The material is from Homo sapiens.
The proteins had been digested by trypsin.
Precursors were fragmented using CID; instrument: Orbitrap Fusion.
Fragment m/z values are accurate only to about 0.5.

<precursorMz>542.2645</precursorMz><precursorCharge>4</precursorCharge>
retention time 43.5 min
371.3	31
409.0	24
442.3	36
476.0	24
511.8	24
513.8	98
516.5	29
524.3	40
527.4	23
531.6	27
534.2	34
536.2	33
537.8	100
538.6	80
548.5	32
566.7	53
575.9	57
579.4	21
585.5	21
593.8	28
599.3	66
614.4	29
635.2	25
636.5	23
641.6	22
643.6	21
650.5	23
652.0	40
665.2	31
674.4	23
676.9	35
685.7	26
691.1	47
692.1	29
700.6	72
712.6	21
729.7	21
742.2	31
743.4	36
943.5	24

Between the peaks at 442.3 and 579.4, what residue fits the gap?
The distance between the peaks is 137.1, which fits the residue mass of histidine (H), 137.1.

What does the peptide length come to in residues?
Its length is 18 residues.

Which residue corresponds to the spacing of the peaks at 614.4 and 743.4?
The spacing of 129.0 matches glutamate (E), whose residue mass is 129.0.

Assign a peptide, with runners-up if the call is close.
DRVENEAEKDLQC[Carbamidomethyl]HAPVR, very strong, 99%

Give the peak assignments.
y3 or b3 at 371.3, y4 at 442.3, b9-H2O++ at 527.4, b9++ at 536.2, precursor-H2O++++ at 537.8, y9++ at 548.5, b14+++ at 575.9, y5 at 579.4, b10++ at 593.8, b5 at 614.4, b11-H2O++ at 641.6, b11++ at 650.5, y11++ at 676.9, y12++ at 712.6, b6 at 743.4, b8 at 943.5

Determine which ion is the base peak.
At m/z 537.8: precursor-H2O++++, corresponding to the whole peptide after loss of water.

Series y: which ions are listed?
y4, y5, y9, y11 and y12.

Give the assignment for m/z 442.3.
m/z 442.3 is due to y4, that is, the last 4 residues (APVR), charge 1+.